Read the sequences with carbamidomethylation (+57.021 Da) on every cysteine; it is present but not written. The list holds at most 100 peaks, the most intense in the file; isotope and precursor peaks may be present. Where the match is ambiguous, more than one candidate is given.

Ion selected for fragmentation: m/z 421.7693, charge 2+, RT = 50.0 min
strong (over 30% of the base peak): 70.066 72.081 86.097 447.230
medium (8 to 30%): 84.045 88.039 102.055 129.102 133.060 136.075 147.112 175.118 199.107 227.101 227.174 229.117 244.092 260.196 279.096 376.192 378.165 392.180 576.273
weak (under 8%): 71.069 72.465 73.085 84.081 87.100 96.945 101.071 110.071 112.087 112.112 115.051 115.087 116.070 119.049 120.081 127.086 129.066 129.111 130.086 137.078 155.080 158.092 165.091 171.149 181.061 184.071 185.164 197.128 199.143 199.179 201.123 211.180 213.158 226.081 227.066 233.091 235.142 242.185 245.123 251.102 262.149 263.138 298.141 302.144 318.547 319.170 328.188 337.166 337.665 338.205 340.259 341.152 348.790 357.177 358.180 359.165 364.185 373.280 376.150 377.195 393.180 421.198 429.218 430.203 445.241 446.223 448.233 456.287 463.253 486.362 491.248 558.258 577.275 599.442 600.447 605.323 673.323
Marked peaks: 147.11 [y1]; 260.20 [y2]; 373.28 [y3]; 486.36 [y4]; 599.44 [y5]; 244.09 [b2]; 357.18 [b3]; 129.10 [y1-H2O]; 130.09 [y1-NH3]; 242.19 [y2-H2O]; 226.08 [b2-H2O]; 227.07 [b2-NH3]; 88.04 [a1]; 84.05 [immonium Q-NH3]; 84.08 [immonium K-NH3]; 86.10 [immonium L/I]; 101.07 [immonium Q]; 87.10 [immonium L/I M+1]; 600.45 [y5 M+1]
Proposed sequence: DQLILLK - secure
Theoretical neutral mass: 841.5273 Da; Share of listed intensity explained: 23%; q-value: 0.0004; Source protein: Putative Peptidylprolyl isomerase (NITMOv2_4629, A0A0K2GJ80); Location: 144-150; Measured neutral mass: 841.524 Da
Probable second peptide in the scan: YDLVVPEAGGSR/3 at m/z 421.55, with 175.12 [y1]; 262.15 [y2]; 279.10 [b2]; 319.17 [y3]; 376.19 [y4]; 392.18 [b3]; 447.23 [y5]; 491.25 [b4]; 576.27 [y6]; 673.32 [y7]

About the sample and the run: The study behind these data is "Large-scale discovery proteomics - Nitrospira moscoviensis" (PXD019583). Sample source (organism): Nitrospira moscoviensis. Sample conditions: run type: fraction series; strain: M-1; genome: NZ_CP011801.1; material: cells; medium: NOB mineral salts medium with nitrite; setting: membrane bioreactor, steady state; extract: soluble protein fraction, high pH reversed-phase fractionated; fraction: high pH fraction 3. Digestion of the proteins employed trypsin. Tandem mass spectra were obtained on Q Exactive.